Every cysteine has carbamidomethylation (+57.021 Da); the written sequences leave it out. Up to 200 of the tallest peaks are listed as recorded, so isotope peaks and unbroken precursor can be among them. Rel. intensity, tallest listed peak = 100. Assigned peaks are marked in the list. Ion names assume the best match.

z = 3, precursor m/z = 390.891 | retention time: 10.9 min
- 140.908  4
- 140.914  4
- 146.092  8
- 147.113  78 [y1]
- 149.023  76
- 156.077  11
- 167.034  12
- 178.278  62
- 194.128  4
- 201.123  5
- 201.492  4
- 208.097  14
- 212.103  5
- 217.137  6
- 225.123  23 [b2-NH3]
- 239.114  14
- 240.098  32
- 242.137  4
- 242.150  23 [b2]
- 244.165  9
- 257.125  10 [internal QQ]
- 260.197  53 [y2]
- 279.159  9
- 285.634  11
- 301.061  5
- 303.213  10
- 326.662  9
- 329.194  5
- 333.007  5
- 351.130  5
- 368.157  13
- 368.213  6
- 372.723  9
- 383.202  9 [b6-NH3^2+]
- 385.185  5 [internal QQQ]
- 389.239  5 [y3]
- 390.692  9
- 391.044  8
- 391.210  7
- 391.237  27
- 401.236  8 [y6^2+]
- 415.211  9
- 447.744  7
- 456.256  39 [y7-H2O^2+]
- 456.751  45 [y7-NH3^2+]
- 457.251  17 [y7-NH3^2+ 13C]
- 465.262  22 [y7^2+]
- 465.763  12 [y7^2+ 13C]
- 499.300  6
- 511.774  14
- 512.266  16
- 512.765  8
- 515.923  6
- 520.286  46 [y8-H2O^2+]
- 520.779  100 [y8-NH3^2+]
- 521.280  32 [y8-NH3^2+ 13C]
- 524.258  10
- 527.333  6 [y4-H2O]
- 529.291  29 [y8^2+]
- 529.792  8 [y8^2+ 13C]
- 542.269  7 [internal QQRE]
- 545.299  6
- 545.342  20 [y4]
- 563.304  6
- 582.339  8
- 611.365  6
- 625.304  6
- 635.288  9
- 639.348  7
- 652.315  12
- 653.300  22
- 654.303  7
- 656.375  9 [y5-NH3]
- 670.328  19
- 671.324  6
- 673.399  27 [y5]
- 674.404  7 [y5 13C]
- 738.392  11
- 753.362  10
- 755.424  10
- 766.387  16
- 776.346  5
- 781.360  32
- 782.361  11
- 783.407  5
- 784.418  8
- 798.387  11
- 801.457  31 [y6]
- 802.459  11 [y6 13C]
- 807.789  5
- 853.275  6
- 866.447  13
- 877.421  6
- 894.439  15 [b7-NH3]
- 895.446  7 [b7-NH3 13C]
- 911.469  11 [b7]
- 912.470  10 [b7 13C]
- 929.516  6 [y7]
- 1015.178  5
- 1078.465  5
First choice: LQQQQRELK
Confidence in the match: 99%
Modified residues: none
Matched intensity: 49%
Bonds covered: 8 of 8
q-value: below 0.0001
Order not fixed by the main ion series: none

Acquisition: The study covers Homo sapiens and Mus musculus. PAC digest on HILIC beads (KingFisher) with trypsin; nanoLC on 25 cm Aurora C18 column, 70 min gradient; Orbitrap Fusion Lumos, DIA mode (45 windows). Recorded for this sample: genotype: JMJD5 catalytically dead mutant. Protease used: trypsin. MS/MS on Orbitrap Fusion Lumos, fragmentation by HCD.